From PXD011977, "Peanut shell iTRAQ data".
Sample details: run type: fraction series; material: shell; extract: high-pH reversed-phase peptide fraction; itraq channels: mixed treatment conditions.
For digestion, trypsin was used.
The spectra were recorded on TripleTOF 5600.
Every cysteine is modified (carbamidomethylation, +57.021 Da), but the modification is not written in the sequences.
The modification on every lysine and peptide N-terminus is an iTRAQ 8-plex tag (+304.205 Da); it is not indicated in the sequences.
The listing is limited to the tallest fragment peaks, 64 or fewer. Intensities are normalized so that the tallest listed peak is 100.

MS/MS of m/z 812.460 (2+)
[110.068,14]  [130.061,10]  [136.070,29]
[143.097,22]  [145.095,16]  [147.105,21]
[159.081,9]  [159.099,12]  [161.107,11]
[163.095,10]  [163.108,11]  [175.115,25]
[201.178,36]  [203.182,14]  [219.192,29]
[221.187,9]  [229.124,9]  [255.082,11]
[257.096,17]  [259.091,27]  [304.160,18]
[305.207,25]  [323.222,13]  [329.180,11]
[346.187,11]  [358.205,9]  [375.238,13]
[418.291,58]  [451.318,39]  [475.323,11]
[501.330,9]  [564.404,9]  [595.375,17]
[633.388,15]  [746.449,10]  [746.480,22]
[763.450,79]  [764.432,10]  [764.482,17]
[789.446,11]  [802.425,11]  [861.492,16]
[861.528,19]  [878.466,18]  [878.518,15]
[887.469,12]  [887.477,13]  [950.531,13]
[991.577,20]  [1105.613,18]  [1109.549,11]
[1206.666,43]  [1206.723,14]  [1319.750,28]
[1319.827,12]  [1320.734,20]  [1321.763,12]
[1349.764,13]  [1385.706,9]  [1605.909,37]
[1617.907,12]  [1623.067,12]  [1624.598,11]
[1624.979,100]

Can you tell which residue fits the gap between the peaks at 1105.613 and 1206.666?
Gap of 101.053 observed, consistent with residue mass 101.048 for threonine (T).

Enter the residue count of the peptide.
A total of 11 residues.

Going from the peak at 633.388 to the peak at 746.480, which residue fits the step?
Gap 113.092: leucine or isoleucine (L/I), residue mass 113.084.

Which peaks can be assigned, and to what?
{"763.45": "y(6)", "418.29": "b(1)", "1206.67": "y(10)", "746.48": "b(4)", "1105.61": "y(9)", "878.47": "y(7)", "861.49": "b(5)", "633.39": "b(3)", "375.24": "y(3)", "358.21": "y(3)-NH3", "501.33": "b(2)-H2O"}

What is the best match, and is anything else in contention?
{"LTNLN[Deamidated]FLQISR": "95%"}

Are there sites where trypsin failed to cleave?
None.

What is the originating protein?
Leucine-rich repeat-containing N-terminal plant-type domain-containing protein (Ahy_A06g026677, A0A445CLA4), residues 122 to 132.

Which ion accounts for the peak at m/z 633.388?
For m/z 633.388, the assignment is b(3): the first 3 residues (LTN), charge 1+.

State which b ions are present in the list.
b1, b3, b4 and b5.